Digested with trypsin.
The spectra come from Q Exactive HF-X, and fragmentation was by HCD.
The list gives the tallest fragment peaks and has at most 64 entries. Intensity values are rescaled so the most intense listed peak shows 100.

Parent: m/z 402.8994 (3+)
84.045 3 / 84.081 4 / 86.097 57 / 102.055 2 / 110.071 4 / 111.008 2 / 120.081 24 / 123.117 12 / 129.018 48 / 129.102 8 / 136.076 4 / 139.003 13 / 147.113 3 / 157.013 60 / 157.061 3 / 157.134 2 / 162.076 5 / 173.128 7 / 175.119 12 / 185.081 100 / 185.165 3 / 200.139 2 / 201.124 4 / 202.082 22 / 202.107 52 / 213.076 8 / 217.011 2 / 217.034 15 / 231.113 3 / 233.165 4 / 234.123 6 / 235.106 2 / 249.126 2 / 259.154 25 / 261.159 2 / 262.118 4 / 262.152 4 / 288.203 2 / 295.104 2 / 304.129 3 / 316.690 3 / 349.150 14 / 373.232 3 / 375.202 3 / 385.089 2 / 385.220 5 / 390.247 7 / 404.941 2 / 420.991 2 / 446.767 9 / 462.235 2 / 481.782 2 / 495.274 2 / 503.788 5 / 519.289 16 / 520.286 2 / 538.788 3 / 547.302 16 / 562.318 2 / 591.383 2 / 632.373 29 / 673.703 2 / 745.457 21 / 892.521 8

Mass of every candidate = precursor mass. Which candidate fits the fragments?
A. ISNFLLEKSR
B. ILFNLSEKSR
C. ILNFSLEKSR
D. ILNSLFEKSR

Choice A, ISNFLLEKSR.

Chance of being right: 0.99
Ions assigned:
175.119  y1+
262.152  y2+
390.247  y3+
519.289  y4+
632.373  y5+
316.690  y5++
745.457  y6+
373.232  y6++
892.521  y7+
446.767  y7++
503.788  y8++
547.302  y9++
201.124  b2+
462.235  b4+
495.274  y8-NH3++
538.788  y9-NH3++
173.128  a2+
349.150  internal SNF
375.202  internal NFL
84.045  immonium E-H2O
84.081  immonium K-NH3
86.097  immonium L/I
102.055  immonium E
120.081  immonium F